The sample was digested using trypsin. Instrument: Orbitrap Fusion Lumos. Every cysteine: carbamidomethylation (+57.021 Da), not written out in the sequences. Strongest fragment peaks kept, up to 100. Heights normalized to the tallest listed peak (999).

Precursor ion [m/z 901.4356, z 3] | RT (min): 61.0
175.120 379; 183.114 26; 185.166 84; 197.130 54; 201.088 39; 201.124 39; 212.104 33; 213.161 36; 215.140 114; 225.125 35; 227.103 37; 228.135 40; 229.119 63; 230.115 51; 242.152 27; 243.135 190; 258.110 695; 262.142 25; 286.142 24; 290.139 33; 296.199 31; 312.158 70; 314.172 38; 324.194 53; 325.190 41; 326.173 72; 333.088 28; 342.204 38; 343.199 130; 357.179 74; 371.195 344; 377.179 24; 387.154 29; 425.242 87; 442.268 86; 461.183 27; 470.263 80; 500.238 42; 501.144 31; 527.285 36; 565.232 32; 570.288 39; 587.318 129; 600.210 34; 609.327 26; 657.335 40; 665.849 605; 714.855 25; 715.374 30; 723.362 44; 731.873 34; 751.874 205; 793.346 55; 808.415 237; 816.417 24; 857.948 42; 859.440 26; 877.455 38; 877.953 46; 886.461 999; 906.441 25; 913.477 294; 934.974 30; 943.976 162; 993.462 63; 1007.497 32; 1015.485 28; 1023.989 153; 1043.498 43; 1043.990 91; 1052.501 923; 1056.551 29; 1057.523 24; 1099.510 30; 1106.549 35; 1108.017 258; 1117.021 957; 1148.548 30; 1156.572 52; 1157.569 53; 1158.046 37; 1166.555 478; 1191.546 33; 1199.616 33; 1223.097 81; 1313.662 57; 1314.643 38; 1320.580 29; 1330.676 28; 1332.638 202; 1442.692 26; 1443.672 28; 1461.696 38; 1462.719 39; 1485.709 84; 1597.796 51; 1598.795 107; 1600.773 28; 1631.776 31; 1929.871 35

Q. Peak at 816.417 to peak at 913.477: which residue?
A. Difference 97.060, in line with proline (P) (residue mass 97.053).

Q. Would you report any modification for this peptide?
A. No, none.

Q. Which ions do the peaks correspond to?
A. 886.46: y16++, 1117.02: y20++, 1052.50: y19++, 258.11: b3, 665.85: y11++, 1166.56: y21++, 175.12: y1, 371.20: b4, 913.48: y8, 1108.02: y20-H2O++, 808.42: y14++, 751.87: y13++, 243.14: int. EL, 943.98: y17++, 1023.99: y18++, 343.20: a4, 587.32: y5, 215.14: int. EL-CO, 1598.80: y14-NH3, 1043.99: y19-NH3++, 442.27: a5, 185.17: int. LV-CO, 1485.71: y13-NH3, 1223.10: y22++, 470.26: b5, 229.12: int. VE, 1313.66: y11-NH3, 324.19: int. ELV-H2O, 230.12: a3, 877.95: y16-NH3++, 723.36: y12++, 1043.50: y19-H2O++, 857.95: y15++, 657.34: y11-NH3++, 570.29: y5-NH3, 201.09: int. AE, 201.12: int. LS, 342.20: int. ELV, 877.46: y16-H2O++, 314.17: int. AEL, 1158.05: y21-NH3++, 213.16: int. LV, 225.13: int. EL-H2O, 1199.62: y10-NH3, 715.37: y6, 934.97: y17-H2O++, 1015.49: y18-NH3++, 333.09: int. GCD, 183.11: int. LS-H2O, 714.86: y12-NH3++, 377.18: y3, 286.14: int. VEG, 816.42: y7

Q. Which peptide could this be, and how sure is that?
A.
  GAELVEGCDGVLGDNFRPTQPLSDR [0.99]

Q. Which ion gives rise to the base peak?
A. For m/z 886.461, the assignment is y16++: the last 16 residues (GVLGDNFRPTQPLSDR), charge 2+.

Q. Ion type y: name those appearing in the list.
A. y1, y3, y5, y6, y7, y8, y11, y12, y13, y14, y15, y16, y17, y18, y19, y20, y21 and y22.

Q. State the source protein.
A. Carbonic anhydrase-related protein (CA8, A0A6J2F1F2), residues 259 to 283.

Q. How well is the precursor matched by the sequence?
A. Theoretical m/z = 901.4328, thus error = +3.1 ppm.